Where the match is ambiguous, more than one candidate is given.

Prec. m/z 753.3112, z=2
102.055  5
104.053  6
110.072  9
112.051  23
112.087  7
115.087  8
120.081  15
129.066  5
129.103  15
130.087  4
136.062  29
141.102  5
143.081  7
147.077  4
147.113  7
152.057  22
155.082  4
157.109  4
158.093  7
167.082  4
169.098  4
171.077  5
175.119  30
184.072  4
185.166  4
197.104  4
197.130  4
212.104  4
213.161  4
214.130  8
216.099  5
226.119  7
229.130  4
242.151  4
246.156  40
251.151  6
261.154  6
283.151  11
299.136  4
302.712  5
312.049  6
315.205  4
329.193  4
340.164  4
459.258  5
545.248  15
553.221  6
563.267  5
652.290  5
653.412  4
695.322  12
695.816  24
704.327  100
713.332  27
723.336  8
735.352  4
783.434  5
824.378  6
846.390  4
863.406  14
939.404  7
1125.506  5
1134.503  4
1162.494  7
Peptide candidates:
* RGS(+79.97)FDQASAMEAR	near certain, 99%
Elemental formula: C57H93N20O24PS
Precursor error: -3.4 ppm
Explained intensity: 45%
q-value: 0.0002
Taxon: Neurospora crassa
Observed mass: 1504.608 Da
Residues whose order the peaks leave open: R1-G2, F4-D5, A7-E11
Ion assignments: 175.119 y1, 246.156 y2, 735.352 y7, 863.406 y8, 1125.506 y10, 214.130 b2, 157.109 y1-H2O, 158.093 y1-NH3, 229.130 y2-NH3, 197.104 b2-NH3, 283.151 b3-H3PO4, 545.248 b5-H3PO4, 1162.494 b11-H3PO4, 704.327 prec-H3PO4²⁺, 102.055 E immonium, 104.053 M immonium, 112.087 R-NH3 immonium, 120.081 F immonium

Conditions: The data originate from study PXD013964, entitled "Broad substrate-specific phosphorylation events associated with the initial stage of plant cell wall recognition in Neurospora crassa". Material from Neurospora crassa was analysed. The sample: strain: FGSC 2489; genotype: wild type; medium: Vogel's salts, pre-grown on 2% sucrose; treatment: D-glucose; dose: 2 mM; time: 2 minute; extract: IMAC phosphopeptide enrichment. Digestion enzyme: trypsin. MS used: Q Exactive.